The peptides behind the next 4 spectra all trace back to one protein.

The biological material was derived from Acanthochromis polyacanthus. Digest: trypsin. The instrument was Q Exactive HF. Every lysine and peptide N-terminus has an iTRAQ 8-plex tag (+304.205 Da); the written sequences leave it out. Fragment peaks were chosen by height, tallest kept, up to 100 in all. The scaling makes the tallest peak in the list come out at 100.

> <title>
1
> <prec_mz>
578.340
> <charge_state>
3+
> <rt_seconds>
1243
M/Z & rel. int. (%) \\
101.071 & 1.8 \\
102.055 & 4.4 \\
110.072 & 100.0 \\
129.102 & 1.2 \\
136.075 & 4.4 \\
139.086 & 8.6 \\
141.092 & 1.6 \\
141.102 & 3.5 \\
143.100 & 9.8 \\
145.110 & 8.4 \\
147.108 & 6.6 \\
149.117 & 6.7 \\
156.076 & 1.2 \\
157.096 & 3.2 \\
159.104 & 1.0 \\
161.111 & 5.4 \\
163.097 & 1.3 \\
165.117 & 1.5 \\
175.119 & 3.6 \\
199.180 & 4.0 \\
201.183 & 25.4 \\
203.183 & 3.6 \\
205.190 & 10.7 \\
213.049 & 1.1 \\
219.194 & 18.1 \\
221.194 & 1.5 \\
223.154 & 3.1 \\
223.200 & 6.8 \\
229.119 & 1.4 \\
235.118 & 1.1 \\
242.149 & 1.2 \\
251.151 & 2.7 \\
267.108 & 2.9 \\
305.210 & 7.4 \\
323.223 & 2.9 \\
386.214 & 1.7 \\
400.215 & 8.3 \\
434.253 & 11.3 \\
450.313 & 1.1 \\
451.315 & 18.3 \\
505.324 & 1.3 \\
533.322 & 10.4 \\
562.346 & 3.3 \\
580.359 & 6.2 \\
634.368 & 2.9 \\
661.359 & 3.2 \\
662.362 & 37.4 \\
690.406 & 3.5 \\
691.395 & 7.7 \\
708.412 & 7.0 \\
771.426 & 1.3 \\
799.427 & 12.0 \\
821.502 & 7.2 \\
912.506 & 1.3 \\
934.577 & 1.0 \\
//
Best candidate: EVEHLIQEK
Conf.: almost certain
Matched peaks: 101.07 (imm(Q)), 102.06 (imm(E)), 110.07 (imm(H)), 223.15 (int HL-CO), 229.12 (int VE), 242.15 (int IQ), 251.15 (int HL), 267.11 (int EH), 305.21 (tag ion), 400.22 (b4++), 434.25 (b1), 451.32 (y1), 505.32 (a2), 533.32 (b2), 562.35 (y2-H2O), 580.36 (y2), 634.37 (a3), 662.36 (b3), 690.41 (y3-H2O), 691.40 (y3-NH3), 708.41 (y3), 771.43 (a4), 799.43 (b4), 821.50 (y4), 912.51 (b5), 934.58 (y5)

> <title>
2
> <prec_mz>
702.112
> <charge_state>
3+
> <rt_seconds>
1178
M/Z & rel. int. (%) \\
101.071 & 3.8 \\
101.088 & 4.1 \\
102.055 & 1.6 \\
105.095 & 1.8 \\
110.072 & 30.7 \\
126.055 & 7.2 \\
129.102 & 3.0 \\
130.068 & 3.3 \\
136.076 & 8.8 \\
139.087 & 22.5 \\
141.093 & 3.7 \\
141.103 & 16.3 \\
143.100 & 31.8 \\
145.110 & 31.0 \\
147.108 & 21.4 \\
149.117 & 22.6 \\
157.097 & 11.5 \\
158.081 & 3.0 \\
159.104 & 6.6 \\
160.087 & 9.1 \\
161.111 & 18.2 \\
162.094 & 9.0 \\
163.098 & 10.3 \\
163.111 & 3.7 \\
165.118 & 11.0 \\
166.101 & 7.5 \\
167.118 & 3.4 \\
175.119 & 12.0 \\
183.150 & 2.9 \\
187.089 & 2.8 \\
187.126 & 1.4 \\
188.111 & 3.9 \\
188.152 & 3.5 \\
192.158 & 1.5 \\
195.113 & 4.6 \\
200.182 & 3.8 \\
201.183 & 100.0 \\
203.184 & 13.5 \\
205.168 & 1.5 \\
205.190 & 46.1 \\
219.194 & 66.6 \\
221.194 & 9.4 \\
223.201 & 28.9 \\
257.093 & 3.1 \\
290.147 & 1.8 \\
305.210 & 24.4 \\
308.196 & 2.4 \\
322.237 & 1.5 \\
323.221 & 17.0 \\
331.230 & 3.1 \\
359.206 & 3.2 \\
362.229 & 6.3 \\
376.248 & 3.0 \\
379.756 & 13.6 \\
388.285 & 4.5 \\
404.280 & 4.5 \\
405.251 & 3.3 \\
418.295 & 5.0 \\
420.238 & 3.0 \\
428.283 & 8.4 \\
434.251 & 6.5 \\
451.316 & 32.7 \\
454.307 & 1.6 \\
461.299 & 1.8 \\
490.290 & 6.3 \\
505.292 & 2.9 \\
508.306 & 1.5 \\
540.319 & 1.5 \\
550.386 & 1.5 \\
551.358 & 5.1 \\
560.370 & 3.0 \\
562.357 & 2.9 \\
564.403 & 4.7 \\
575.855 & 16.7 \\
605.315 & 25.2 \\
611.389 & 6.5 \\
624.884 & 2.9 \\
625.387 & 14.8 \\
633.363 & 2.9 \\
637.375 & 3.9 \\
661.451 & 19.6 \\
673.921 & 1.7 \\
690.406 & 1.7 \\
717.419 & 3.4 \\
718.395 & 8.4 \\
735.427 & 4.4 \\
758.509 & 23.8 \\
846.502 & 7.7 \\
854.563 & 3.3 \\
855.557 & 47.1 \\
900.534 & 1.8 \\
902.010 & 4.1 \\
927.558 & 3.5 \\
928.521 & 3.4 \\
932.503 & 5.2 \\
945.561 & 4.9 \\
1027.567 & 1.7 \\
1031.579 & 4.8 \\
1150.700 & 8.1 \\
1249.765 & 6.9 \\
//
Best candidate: GQDIKVPPPLK
Conf.: almost certain
Matched peaks: 101.07 (imm(Q)), 305.21 (tag ion), 308.20 (int PPL), 331.23 (y3++), 362.23 (b1), 379.76 (y4++), 428.28 (y5++), 451.32 (y1), 490.29 (b2), 564.40 (y2), 575.86 (b5++), 605.32 (b3), 625.39 (b6++), 661.45 (y3), 673.92 (b7++), 690.41 (a4), 718.40 (b4), 758.51 (y4), 855.56 (y5), 1150.70 (b5), 1249.77 (b6)

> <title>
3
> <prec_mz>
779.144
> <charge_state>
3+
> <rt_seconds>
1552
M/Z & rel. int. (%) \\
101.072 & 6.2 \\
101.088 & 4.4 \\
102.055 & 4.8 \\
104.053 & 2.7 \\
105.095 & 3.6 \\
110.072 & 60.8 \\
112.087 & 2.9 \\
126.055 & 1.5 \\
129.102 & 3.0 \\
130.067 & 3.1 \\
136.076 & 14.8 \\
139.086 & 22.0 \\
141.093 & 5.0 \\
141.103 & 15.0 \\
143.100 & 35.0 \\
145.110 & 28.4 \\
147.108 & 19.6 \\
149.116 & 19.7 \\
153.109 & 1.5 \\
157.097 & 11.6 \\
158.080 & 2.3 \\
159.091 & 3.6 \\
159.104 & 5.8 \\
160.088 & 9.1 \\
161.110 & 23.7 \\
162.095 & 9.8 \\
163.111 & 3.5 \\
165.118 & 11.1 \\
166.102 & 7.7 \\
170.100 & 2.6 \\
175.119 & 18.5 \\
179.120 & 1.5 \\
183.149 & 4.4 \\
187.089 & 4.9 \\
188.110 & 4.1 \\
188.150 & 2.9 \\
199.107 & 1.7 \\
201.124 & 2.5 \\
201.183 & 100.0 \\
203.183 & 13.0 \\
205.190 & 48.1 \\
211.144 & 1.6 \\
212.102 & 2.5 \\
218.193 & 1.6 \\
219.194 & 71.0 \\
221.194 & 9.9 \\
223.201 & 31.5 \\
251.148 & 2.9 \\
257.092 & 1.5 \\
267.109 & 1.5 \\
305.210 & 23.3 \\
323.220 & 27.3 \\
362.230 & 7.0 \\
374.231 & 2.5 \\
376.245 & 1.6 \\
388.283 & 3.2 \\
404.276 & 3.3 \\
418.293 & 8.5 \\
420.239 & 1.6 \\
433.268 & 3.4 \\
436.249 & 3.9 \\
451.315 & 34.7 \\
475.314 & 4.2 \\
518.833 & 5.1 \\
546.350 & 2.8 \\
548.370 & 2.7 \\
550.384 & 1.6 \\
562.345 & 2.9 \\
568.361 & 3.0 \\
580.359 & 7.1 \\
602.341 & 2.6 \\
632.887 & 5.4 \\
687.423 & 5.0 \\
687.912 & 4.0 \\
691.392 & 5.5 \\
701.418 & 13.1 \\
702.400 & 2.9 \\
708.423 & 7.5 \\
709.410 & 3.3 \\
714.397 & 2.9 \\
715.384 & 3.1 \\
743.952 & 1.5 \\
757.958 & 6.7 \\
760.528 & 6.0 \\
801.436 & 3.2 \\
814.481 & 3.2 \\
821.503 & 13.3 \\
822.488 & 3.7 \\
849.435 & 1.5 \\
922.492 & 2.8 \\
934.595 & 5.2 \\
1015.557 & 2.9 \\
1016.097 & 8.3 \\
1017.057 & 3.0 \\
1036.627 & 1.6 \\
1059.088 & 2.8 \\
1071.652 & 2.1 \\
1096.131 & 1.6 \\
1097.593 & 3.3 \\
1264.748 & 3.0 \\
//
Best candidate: GLKEVEHLIQEK
Conf.: almost certain
Matched peaks: 101.07 (imm(Q)), 102.06 (imm(E)), 110.07 (imm(H)), 305.21 (tag ion), 362.23 (b1), 451.32 (y1), 475.31 (b2), 518.83 (b4++), 562.35 (y2-H2O), 568.36 (b5++), 580.36 (y2), 632.89 (b6++), 691.39 (y3-NH3), 701.42 (b7++), 708.42 (y3), 757.96 (b8++), 821.50 (y4), 934.60 (y5), 1071.65 (y6), 1264.75 (b6)

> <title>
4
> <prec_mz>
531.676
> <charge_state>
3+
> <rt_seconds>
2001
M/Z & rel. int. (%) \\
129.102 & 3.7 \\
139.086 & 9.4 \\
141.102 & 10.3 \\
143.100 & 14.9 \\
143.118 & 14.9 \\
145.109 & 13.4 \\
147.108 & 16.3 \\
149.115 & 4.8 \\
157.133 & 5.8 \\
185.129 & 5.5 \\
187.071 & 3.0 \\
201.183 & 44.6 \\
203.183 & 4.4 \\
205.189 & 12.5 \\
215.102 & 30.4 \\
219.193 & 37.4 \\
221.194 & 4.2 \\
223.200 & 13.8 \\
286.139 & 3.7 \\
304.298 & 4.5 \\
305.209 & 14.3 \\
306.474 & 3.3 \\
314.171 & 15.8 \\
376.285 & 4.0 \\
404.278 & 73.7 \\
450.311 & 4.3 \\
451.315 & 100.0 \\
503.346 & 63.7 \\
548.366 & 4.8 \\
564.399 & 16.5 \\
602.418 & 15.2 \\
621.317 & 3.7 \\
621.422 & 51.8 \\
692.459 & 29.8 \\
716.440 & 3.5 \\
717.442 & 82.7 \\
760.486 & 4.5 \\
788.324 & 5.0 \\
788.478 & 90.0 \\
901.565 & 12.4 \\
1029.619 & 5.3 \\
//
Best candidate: VVVDALAGLK
Conf.: almost certain
Matched peaks: 157.13 (int AL-CO), 185.13 (int AL), 187.07 (int DA), 215.10 (int VD), 286.14 (int VDA), 305.21 (tag ion), 314.17 (int VVD), 376.29 (a1), 404.28 (b1), 451.32 (y1), 503.35 (b2), 564.40 (y2), 602.42 (b3), 621.42 (y3), 692.46 (y4), 717.44 (b4), 760.49 (a5), 788.48 (b5), 901.57 (b6), 1029.62 (b8)

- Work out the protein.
  Creatine kinase U-type, mitochondrial (A0A3Q1FIJ3).

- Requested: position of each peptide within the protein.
  VVVDALAGLK (189-198), GLKEVEHLIQEK (288-299), EVEHLIQEK (291-299), GQDIKVPPPLK (402-412).

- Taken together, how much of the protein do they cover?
  Residue count: 33 covered of 415 total (8%).